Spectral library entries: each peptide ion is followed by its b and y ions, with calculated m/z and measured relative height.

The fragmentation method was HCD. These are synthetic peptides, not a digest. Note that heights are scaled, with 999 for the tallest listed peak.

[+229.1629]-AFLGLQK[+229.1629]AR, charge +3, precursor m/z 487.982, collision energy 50
175.119 609 y1
246.156 110 y2
301.207 999 b1
302.211 110 y3^2
448.276 999 b2
451.293 20 y6^2
507.835 20 y7^2
561.360 340 b3
581.369 10 y8^2
603.414 20 y3
618.381 649 b4
731.473 110 y4
844.557 10 y5
859.524 60 b6
901.578 80 y6
1014.662 40 y7
1161.731 10 y8

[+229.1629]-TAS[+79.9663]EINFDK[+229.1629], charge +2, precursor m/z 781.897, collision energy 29
331.218 240 b1
376.276 999 y1
402.255 220 b2
491.303 140 y2
638.371 130 y3
698.296 40 b4
752.414 280 y4
811.380 100 b5
865.498 170 y5
925.423 50 b6
994.541 210 y6
1072.491 50 b7
1161.539 30 y7
1187.518 120 b8

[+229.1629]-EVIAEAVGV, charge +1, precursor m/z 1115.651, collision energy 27
359.213 120 b1
458.281 250 b2
571.365 420 b3
642.402 330 b4
771.445 609 b5
842.482 859 b6
941.551 999 b7
998.572 210 b8

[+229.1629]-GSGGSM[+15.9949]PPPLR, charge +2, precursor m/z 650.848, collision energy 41
175.119 999 y1
287.192 189 b1
288.203 27 y2
374.224 108 b2
385.256 108 y3
431.245 108 b3
482.309 135 y4
488.267 243 b4
575.299 918 b5
579.361 729 y5
722.334 351 b6

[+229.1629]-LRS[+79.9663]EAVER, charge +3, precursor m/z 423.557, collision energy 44
175.119 999 y1
202.119 20 y3^2
250.181 310 b2^2
304.162 270 y2
333.681 30 b3^2
343.254 230 b1
403.230 240 y3
474.267 290 y4
603.310 80 y5

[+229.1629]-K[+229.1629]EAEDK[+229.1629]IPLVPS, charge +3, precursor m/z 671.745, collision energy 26
203.103 999 y2
302.171 71 y3
358.739 24 b2^2
512.308 48 y5
516.292 95 b5^2
694.921 48 b6^2
751.463 214 b7^2
856.532 214 b9^2
906.066 595 b10^2

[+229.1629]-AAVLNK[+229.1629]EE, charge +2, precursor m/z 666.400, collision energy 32
301.207 549 b1
372.244 629 b2
471.313 839 b3
528.352 460 b6^2
584.397 490 b4
592.874 829 b7^2
634.361 290 y3
698.440 260 b5
748.404 719 y4
861.488 999 y5
960.556 639 y6
1031.593 799 y7

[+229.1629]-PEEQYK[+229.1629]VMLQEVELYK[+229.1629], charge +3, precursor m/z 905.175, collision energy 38
376.276 999 y1
456.266 250 b2
539.339 549 y2
585.308 160 b3
617.348 529 b6^2
652.423 330 y3
666.882 579 b7^2
713.367 170 b4
732.402 689 b8^2
781.466 350 y4
788.944 360 b9^2
852.973 350 b10^2
876.430 120 b5
880.534 260 y5
917.495 579 b11^2
919.547 60 y11^2
967.029 190 b12^2
1009.577 200 y6
1031.550 230 b13^2
1088.092 100 b14^2
1137.635 130 y7
1250.719 140 y8
1381.760 60 y9
1463.797 50 b8

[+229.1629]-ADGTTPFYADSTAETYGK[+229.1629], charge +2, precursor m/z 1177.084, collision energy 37
301.207 280 b1
376.276 310 y1
416.234 999 b2
433.297 609 y2
473.256 190 b3
574.303 589 b4
596.361 350 y3
675.351 719 b5
697.408 390 y4
772.404 50 b6
826.451 170 y5
897.488 180 y6
919.472 240 b7
998.536 90 y7
1082.536 110 b8
1085.568 310 y8
1153.573 50 b9
1200.595 100 y9
1268.600 130 b10
1271.632 110 y10
1434.695 50 y11
1678.816 30 y13

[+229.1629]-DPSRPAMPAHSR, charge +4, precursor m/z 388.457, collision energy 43
175.119 410 y1
200.109 170 y3^2
235.627 20 y4^2
262.151 529 y2
284.154 40 y5^2
343.195 450 b4^2
345.197 999 b1
391.722 140 b5^2
399.210 430 y3
427.240 649 b6^2
442.250 50 b2
470.247 270 y4
492.760 120 b7^2
529.282 90 b3
541.287 50 b8^2
555.285 10 y10^2
567.300 230 y5
698.340 20 y6
769.377 20 y7
782.436 20 b5
853.473 20 b6
866.430 20 y8

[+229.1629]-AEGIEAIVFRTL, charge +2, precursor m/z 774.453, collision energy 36
132.102 30 y1
233.150 110 y2
301.207 400 b1
389.251 80 y3
430.250 430 b2
487.271 300 b3
536.319 130 y4
600.355 250 b4
635.388 120 y5
658.382 589 b10^2
708.906 160 b11^2
729.398 579 b5
748.472 80 y6
800.435 999 b6
819.509 440 y7
913.519 709 b7
948.551 220 y8
1012.588 370 b8
1061.635 60 y9
1118.657 400 y10
1159.656 100 b9
1247.699 270 y11

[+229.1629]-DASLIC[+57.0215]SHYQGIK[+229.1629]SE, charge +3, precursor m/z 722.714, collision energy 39
148.060 100 y1
345.197 420 b1
416.234 120 b2
503.266 509 b3
557.282 110 b8^2
592.350 290 y3
595.822 20 y8^2
616.350 999 b4
638.813 30 b9^2
702.843 20 b10^2
705.434 50 y4
729.434 509 b5
762.456 350 y5
889.465 250 b6
890.514 220 y6
976.497 230 b7
1053.578 150 y7
1113.556 30 b8